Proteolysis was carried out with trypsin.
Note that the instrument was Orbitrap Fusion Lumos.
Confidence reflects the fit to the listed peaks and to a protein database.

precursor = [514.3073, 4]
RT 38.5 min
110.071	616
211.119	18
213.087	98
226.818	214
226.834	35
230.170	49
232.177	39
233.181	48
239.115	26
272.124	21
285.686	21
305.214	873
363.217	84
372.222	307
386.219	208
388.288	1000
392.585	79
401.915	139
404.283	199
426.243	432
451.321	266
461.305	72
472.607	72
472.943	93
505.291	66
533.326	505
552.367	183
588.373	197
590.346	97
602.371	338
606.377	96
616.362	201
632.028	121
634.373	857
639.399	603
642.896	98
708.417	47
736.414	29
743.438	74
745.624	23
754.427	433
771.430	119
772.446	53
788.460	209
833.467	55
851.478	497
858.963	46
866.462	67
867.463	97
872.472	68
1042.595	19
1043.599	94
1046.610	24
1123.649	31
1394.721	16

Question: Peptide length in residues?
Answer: Residues: 10.

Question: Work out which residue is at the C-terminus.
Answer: K, lysine.

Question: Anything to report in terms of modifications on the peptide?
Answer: The answer is yes: a TMTpro tag on the N-terminus, a TMTpro tag on K5, deamidation on N7 and a TMTpro tag on K10.

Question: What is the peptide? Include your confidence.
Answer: [TMTpro]-VETHK[TMTpro]PN[Deamidated]STK[TMTpro]
Probability: 0.99
Competing matches: none

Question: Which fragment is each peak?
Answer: 305.214 [cleaved tag]; 634.373 [b3+]; 110.071 [immonium H]; 639.399 [y3+]; 533.326 [b2+]; 851.478 [y5+]; 754.427 [y4+]; 426.243 [y5++]; 602.371 [b5++]; 451.321 [y1+]; 386.219 [b4++]; 616.362 [b3-H2O+]; 404.283 [b1+]; 552.367 [y2+]; 401.915 [b5+++]; 771.430 [b4+]; 213.087 [internal PN[Deamidated]]; 606.377 [a3+]; 472.943 [b7+++ 13C]; 743.438 [a4+]; 472.607 [b7+++]; 833.467 [y5-H2O+]; 708.417 [b7++]; 736.414 [y4-H2O+]; 239.115 [internal TH]; 211.119 [internal TH-CO]

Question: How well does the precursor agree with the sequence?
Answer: By calculation the m/z is 514.3070, which means an error of +0.6 ppm.